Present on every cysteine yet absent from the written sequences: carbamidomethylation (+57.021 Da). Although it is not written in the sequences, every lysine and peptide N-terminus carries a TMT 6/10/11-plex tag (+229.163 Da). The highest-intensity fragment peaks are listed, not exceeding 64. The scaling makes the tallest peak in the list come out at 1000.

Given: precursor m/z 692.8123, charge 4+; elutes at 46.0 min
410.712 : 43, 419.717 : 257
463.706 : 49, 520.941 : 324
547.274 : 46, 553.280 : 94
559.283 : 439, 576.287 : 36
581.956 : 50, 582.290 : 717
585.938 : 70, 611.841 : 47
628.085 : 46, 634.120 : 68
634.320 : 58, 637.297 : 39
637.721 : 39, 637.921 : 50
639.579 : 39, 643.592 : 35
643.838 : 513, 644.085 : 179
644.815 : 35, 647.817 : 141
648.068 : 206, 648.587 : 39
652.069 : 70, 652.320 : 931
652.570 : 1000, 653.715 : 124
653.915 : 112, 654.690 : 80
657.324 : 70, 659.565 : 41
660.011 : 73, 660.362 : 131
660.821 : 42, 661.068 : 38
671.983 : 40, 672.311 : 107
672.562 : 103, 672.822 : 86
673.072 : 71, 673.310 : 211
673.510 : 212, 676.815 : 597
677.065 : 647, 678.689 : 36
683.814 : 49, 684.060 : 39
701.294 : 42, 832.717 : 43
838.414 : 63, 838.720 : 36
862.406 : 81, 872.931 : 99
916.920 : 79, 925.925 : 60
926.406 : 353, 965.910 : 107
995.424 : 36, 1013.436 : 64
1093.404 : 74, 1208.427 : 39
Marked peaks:
| m/z | ion |
|---|---|
| 701.294 | y5 |
| 926.406 | y7 |
| 463.706 | y7++ |
| 1093.404 | y8 |
| 1208.427 | y9 |
| 965.910 | y13++ |
| 419.717 | b5++ |
| 520.941 | b9+++ |
| 559.283 | b10+++ |
| 637.297 | y5-CH4SO |
| 862.406 | y7-CH4SO |
| 995.424 | y8-H3PO4 |
| 653.715 | y10-NH3++ |
| 916.920 | y13-H3PO4++ |
| 410.712 | b5-H2O++ |
| 872.931 | b11-H3PO4++ |
| 676.815 | p-CH4SO++++ |
| 677.065 | p-CH4SO++++ M+1 |
Match: RYSSDSYKDDS(+79.97)PQYM(+15.99)SER
Assignment confidence: 85%
Mods: phosphorylation on S11 and oxidation on M15
Theoretical neutral mass: 2767.2202 Da
Precursor error: -0.1 ppm
Intensity explained: 35%
Residues the ladder does not order: R1-D5, S6-D9, P12-Q13, Y14-R18

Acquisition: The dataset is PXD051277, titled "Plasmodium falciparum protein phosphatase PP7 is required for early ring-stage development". The sample analysed here came from Plasmodium falciparum 3D7. Conditions of this sample: strain: 3D7 DiCre PP7-HA:loxP; material: schizonts (saponin-lysed parasite pellet); medium: RPMI 1640 with Albumax II in human erythrocytes; extract: SMOAC phosphopeptide enrichment, basic reversed-phase fractionation; tmt channels: vehicle (DMSO) vs rapamycin-induced PP7 disruption, 5 each; fraction: fraction 4. Proteolytic enzyme: trypsin. The instrument in this experiment was Orbitrap Eclipse; ions were fragmented by CID.